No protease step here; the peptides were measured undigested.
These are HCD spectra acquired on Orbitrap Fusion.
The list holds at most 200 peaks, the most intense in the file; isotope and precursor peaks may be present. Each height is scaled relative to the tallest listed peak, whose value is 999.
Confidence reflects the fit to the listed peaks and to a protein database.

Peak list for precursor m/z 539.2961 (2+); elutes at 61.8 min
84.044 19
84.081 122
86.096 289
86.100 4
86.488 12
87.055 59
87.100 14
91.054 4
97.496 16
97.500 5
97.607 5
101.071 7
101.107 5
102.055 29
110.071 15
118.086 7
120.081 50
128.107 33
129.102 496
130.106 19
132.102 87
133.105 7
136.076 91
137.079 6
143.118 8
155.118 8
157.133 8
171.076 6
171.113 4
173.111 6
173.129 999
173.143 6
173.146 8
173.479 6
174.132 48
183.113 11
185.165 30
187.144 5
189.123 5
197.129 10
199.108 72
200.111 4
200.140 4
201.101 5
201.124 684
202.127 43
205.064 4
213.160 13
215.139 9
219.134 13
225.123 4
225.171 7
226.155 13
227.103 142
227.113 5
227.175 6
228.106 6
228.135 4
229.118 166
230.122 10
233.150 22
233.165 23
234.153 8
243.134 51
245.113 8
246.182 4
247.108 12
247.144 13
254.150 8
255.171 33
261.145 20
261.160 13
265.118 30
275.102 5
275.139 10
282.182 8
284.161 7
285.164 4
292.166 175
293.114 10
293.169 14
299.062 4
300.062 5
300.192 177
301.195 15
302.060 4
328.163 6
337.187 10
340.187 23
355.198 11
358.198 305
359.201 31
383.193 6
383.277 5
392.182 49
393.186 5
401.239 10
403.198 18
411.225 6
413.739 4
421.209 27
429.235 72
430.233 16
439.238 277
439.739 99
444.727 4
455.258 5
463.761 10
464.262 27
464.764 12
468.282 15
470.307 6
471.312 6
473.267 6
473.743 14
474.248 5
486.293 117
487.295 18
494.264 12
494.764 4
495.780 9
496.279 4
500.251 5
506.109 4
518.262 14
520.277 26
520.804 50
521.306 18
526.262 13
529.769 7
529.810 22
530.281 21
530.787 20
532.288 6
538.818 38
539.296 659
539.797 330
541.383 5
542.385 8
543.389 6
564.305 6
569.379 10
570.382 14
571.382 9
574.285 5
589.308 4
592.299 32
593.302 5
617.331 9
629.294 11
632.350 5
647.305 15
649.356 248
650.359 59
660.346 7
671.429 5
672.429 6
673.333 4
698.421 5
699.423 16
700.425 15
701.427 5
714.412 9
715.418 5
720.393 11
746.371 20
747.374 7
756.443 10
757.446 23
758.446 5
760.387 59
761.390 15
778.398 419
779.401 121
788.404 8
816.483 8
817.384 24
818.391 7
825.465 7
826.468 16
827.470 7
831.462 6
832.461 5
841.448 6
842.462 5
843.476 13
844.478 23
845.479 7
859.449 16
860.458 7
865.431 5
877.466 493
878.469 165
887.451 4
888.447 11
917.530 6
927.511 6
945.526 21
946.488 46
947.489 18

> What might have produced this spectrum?
SLVEYKPEL
Confidence in the match: almost certain

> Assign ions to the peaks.
173.129 = a2+, 201.124 = b2+, 539.296 = parent++, 877.466 = y7+, 778.398 = y6+, 539.797 = parent++ isotope, 358.198 = y3+, 86.096 = imm L/I, 439.238 = y7++, 649.356 = y5+, 300.192 = b3+, 292.166 = YK internal, 229.118 = VE internal, 878.469 = y7+ isotope, 227.103 = PE internal, 84.081 = imm K-NH3, 779.401 = y6+ isotope, 486.293 = y4+, 439.739 = y7++ isotope, 136.076 = imm Y, 132.102 = y1+, 199.108 = PE-CO internal, 429.235 = b4+, 650.359 = y5+ isotope, 760.387 = y6-H2O+, 243.134 = y2-H2O+, 392.182 = VEY internal, 946.488 = b8+, 202.127 = b2+ isotope, 592.299 = b5+, 359.201 = y3+ isotope, 265.118 = EY-CO internal, 185.165 = LV-CO internal, 102.055 = imm E, 421.209 = EYK internal, 520.277 = VEYK internal, 340.187 = y3-H2O+, 261.145 = y2+, 84.044 = imm E-H2O, 487.295 = y4+ isotope, 947.489 = b8+ isotope, 403.198 = EYK-H2O internal, 859.449 = y7-H2O+, 468.282 = y4-H2O+, 301.195 = b3+ isotope, 761.390 = y6-H2O+ isotope, 518.262 = EYKP internal, 293.169 = YK internal isotope, 473.743 = b8++, 226.155 = KP internal, 213.160 = LV internal, 355.198 = KPE internal, 720.393 = b6+, 183.113 = b2-H2O+, 230.122 = VE internal isotope, 401.239 = a4+, 293.114 = EY internal, 337.187 = KPE-H2O internal, 495.780 = y8++, 282.182 = b3-H2O+, 860.458 = y7-H2O+ isotope, 133.105 = y1+ isotope, 411.225 = b4-H2O+, 228.106 = PE internal isotope, 137.079 = imm Y isotope, 564.305 = a5+, 275.102 = EY-H2O internal, 593.302 = b5+ isotope, 474.248 = b8++ isotope, 393.186 = VEY internal isotope, 101.107 = imm K, 574.285 = b5-H2O+, 200.111 = PE-CO internal isotope, 496.279 = y8++ isotope
Probable co-eluting peptide: FLSGFPTTHA (2+, m/z 539.27): 227.113 = y2+, 261.160 = b2+, 328.163 = y3+, 526.262 = y5+, 673.333 = y6+, 817.384 = y8+